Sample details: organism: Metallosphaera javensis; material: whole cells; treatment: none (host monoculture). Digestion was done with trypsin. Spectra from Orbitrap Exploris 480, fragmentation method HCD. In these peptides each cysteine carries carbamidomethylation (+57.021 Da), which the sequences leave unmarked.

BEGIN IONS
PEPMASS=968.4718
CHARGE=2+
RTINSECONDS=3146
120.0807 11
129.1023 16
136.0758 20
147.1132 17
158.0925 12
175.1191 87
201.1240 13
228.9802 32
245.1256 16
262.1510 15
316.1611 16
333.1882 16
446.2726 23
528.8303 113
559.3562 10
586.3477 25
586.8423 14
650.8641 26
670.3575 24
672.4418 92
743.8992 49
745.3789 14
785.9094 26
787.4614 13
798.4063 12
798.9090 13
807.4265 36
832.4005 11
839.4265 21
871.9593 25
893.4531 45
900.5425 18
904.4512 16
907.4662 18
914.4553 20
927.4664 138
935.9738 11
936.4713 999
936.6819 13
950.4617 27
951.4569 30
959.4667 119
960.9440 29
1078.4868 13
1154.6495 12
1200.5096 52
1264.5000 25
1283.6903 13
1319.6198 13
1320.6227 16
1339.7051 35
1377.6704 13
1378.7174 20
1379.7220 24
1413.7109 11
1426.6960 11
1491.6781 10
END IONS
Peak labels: 175.1191: y1 +R; 262.1510: y2 +S; 333.1882: y3 +A; 446.2726: y4 +L; 559.3562: y5 +I; 672.4418: y6 +L; 787.4614: y7 +D; 528.8303: y9(2+) +RL; 586.3477: y10(2+) +D; 650.8641: y11(2+) +E; 839.4265: y14(2+) +TM[Oxidation]E; 1264.5000: b10; 158.0925: y1-NH3; 245.1256: y2-NH3; 316.1611: y3-NH3; 1154.6495: y10-NH3; 1283.6903: y11-NH3; 807.4265: y14-CH4SO(2+); 1200.5096: b10-CH4SO; 936.4713: precursor-CH4SO(2+); 959.4667: precursor-H2O(2+)
Proposed sequence: EETM[Oxidation]EEDRLDLILASR [99%]
Modified residues: oxidation on M4 | Formula: C79H134N22O32S | Theoretical neutral mass: 1934.9255 Da | Mass error: +1.8 ppm | Intensity explained: 68% | Observed mass: 1934.929 Da